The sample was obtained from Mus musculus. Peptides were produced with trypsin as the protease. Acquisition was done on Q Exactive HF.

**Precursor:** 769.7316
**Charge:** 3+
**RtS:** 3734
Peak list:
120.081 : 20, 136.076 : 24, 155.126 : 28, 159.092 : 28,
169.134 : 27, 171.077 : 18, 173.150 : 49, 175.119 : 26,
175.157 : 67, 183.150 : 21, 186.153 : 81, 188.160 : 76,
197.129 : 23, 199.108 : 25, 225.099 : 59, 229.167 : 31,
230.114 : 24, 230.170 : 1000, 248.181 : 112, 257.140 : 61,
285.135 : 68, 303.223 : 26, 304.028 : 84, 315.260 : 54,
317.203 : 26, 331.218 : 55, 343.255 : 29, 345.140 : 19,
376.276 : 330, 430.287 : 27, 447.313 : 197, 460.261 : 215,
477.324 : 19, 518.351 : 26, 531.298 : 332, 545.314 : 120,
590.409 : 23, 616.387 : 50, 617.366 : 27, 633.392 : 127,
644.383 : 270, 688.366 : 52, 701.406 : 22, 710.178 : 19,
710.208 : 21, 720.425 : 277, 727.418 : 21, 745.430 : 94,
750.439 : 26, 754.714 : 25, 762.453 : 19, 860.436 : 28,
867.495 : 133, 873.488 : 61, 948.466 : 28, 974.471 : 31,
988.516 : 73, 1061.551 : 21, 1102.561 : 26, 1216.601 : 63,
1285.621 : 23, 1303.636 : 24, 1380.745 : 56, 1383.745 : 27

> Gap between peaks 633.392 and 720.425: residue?
A gap of 87.033 fits serine (S), residue mass 87.032.

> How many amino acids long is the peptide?
It contains 17 residues.

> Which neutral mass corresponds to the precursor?
Applying (m/z − 1.00728) × 3 yields 2306.173 Da.

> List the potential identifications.
[TMT6plex]-TEAITQDNGGSHFSWAK[TMT6plex] 99%

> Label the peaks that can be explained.
120.08 is imm. F | 159.09 is imm. W | 225.10 is int(SH) | 230.11 is int(TQ) | 230.17 is tag ion | 257.14 is int(HF-CO) | 285.14 is int(HF) | 303.22 is a1 | 317.20 is y3(2+) | 331.22 is b1 | 345.14 is int(TQD) | 376.28 is y1 | 430.29 is y2-NH3 | 447.31 is y2 | 460.26 is b2 | 531.30 is b3 | 616.39 is a4 | 633.39 is y3 | 644.38 is b4 | 720.43 is y4 | 727.42 is b5-H2O | 745.43 is b5 | 867.50 is y5 | 873.49 is b6 | 988.52 is b7 | 1102.56 is b8 | 1216.60 is b10 | 1285.62 is b11-H2O | 1303.64 is b11